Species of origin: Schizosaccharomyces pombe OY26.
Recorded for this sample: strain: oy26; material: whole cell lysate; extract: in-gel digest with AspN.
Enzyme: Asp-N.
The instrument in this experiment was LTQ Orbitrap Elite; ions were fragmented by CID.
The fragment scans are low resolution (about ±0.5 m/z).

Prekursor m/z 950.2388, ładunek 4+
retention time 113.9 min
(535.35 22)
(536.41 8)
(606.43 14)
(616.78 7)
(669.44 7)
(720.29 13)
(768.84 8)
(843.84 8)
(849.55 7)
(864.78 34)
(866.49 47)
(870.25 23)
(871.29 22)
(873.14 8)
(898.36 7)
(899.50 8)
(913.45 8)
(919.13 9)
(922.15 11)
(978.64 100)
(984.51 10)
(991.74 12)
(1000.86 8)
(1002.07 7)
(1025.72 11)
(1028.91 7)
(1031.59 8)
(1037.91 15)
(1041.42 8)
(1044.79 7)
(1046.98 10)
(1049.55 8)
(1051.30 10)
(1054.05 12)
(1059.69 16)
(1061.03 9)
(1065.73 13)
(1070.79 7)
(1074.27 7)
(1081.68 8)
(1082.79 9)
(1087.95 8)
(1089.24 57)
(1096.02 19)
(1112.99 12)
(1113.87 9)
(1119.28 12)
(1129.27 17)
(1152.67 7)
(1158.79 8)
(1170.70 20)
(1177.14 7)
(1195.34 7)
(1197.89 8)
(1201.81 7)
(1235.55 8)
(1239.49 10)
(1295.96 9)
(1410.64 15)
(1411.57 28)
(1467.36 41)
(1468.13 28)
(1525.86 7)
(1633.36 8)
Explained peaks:
535.35,y5
536.41,y5 13C
606.43,y6
849.55,y8-NH3
866.49,y8
870.25,b16^2+
978.64,b28^3+
1046.98,y30^3+
1051.30,b20-H2O^2+
1070.79,b10
1195.34,y34^3+
1239.49,b23^2+
1295.96,b24^2+
1410.64,b27^2+
ID: [+42.0106]-ATGFKLPELAPVKSAWGPPETEQIGGDIPYAPFSKG (good)
Modified residues: acetylation on the N-terminus
Calculated mass: 3796.9352 Da
Backbone bonds with an ion: 10 of 35
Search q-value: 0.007
Protein: Eukaryotic translation initiation factor 3 subunit D (moe1, O94236)
Residues: 2-37
Taxon: Schizosaccharomyces pombe
Stretches of unproven order: A1-T2, G3-L6, P7-A10, P11-W16, G17-Q23, G25-D27, P29-Y30, P32-G36